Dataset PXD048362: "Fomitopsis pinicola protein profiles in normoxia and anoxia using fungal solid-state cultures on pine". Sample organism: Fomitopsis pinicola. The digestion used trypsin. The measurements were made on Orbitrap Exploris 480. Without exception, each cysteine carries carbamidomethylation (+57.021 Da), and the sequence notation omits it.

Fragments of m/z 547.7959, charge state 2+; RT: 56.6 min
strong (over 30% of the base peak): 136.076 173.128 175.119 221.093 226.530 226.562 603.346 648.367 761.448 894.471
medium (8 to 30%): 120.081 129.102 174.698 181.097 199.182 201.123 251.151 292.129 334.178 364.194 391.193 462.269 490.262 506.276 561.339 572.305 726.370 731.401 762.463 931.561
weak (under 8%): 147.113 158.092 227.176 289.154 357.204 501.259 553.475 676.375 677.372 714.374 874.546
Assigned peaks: imm. Y (136.076) | a2 (173.128) | y7 (894.471) | y1 (175.119) | y5 (603.346) | y6 (731.401) | b2 (201.123) | int. YQ (292.129) | y4 (490.262) | y3 (391.193) | y6-H2O²⁺ (357.204) | y1-NH3 (158.092) | y6-NH3 (714.374)
Top candidate: SIYQLVTDR
Reliability: almost certain
Elemental formula: C48H79N13O16 | Explained intensity: 41% | Bond coverage: 6 of 8 | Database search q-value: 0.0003 | Observed mass: 1093.577 Da | Residues whose order the peaks leave open: S1-I2, T7-D8
Looks chimeric with: YGLLSVSTVR (2+), giving b2 (221.093) | b3 (334.178) | y4 (462.269) | y5 (561.339) | y6 (648.367) | y7 (761.448) | y9 (931.561)